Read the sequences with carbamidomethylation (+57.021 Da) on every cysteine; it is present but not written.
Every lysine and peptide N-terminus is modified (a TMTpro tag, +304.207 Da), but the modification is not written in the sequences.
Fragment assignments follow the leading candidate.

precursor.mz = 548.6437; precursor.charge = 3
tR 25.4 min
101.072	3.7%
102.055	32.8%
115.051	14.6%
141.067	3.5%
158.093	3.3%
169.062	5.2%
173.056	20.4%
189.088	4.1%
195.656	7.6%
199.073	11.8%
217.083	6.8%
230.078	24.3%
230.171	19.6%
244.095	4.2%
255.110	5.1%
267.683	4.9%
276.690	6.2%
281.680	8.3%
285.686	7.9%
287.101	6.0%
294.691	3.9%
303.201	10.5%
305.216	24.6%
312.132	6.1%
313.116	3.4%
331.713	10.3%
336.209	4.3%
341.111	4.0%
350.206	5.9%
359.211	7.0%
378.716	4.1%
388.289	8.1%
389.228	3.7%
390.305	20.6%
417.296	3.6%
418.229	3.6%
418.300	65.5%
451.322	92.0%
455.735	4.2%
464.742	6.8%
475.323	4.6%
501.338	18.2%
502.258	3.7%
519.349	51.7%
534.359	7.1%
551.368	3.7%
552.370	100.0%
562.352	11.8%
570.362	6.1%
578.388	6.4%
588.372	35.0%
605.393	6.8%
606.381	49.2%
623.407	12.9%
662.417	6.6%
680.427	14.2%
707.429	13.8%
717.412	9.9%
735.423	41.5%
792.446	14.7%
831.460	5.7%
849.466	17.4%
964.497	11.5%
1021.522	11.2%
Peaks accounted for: 451.32 -> y1 +K, 552.37 -> y2 +T, 276.69 -> y2^2+, 623.41 -> y3 +A, 680.43 -> y4 +G, 418.30 -> b1 +I, 519.35 -> b2 +T, 606.38 -> b3 +S, 735.42 -> b4 +E, 792.45 -> b5 +G, 849.47 -> b6 +G, 964.50 -> b7 +D, 1021.52 -> b8 +G, 534.36 -> y2-18, 267.68 -> y2-18^2+, 605.39 -> y3-18, 303.20 -> y3-18^2+, 662.42 -> y4-18, 331.71 -> y4-18^2+, 389.23 -> y5-18^2+, 418.23 -> y6-17^2+, 501.34 -> b2-18, 588.37 -> b3-18, 717.41 -> b4-18, 831.46 -> b6-18, 390.31 -> a1, 578.39 -> a3, 707.43 -> a4, 115.05 -> int(GG), 173.06 -> int(GD), 189.09 -> int(TS), 199.07 -> int(SE-18), 217.08 -> int(SE), 230.08 -> int(GGD), 244.10 -> int(EGG), 287.10 -> int(GGDG), 102.06 -> imm. E, 305.22 -> cleaved tag
Likeliest peptide: ITSEGGDGATK [very strong]
Formula: C57[13C]14H120N14[15N]4O25 | Monoisotopic mass: 1642.9023 Da | Error: +4.2 ppm | Explained intensity: 84% | Cleavages seen: 10 of 10 | Protein: Neurofilament medium polypeptide (Nefm, P08553) | Protein positions: 793-803 | Taxon: Mus musculus | Measured neutral mass: 1642.909 Da

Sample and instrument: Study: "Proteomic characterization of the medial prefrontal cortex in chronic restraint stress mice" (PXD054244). Sample organism: Mus musculus. Sample details: material: medial prefrontal cortex. For digestion, trypsin was used. The mass spectrometer used for acquisition was Orbitrap Fusion Lumos.